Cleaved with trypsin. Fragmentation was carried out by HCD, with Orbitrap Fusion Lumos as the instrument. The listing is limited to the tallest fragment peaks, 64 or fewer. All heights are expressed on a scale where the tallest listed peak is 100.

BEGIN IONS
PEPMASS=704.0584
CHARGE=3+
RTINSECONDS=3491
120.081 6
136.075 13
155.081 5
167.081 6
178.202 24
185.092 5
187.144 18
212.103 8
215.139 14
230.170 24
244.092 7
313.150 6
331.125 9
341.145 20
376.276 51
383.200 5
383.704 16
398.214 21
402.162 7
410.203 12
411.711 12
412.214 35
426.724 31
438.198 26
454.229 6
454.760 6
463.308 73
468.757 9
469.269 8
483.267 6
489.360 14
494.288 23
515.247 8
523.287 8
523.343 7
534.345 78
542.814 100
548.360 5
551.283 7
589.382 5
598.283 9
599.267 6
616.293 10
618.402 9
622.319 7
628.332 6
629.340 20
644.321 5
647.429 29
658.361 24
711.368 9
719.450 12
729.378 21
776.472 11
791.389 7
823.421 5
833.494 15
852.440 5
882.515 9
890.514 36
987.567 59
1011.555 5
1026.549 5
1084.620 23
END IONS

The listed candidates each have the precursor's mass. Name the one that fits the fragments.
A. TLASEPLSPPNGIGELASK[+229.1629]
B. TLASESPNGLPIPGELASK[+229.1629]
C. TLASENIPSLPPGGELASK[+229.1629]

Answer: C

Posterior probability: 0.99
Fragment ions:
155.081: PG internal
167.081: PS-H2O internal
185.092: PS internal
187.144: a2+
212.103: PGG internal
215.139: b2+
230.170: whole tag
244.092: EN internal
331.125: SEN internal
341.145: PGGE internal
376.276: y1+
402.162: ASEN internal
438.198: PPGGE internal
454.229: ENIP internal
463.308: y2+
494.288: y8++
534.345: y3+
542.814: y9++
551.283: PPGGEL internal
598.283: b6-H2O+
599.267: b6-NH3+
616.293: b6+
647.429: y4+
711.368: b7-H2O+
729.378: b7+
776.472: y5+
833.494: y6+
890.514: y7+
987.567: y8+
1026.549: b10+
1084.620: y9+